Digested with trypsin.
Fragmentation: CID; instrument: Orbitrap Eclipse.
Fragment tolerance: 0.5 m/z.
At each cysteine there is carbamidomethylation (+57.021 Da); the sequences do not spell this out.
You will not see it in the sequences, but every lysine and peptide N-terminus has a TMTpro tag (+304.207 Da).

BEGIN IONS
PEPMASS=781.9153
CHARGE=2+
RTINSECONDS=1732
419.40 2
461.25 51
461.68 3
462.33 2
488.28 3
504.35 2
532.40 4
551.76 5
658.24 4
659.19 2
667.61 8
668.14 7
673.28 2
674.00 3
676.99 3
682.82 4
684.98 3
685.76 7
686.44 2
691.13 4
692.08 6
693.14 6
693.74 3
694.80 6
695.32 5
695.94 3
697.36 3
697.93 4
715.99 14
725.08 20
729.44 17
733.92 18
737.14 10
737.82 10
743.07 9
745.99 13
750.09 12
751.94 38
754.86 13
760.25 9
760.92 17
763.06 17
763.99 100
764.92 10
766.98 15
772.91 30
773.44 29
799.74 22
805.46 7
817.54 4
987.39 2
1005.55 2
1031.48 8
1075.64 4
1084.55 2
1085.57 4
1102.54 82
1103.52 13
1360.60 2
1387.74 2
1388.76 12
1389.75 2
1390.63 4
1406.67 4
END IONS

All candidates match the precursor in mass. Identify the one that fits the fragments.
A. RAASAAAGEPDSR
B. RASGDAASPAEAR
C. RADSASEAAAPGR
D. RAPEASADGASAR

D, namely RAPEASADGASAR.

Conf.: 99%
Peak labels: y_12+ 1102.54 | y_5+ 461.25 | p-H2O++ 772.91 | y_12+ M+1 1103.52 | b_12+ 1388.76 | y_11+ 1031.48 | y_9+ 805.46 | b_2+ 532.40 | b_7+ 987.39 | a_2+ 504.35 | b_12+ M+1 1389.75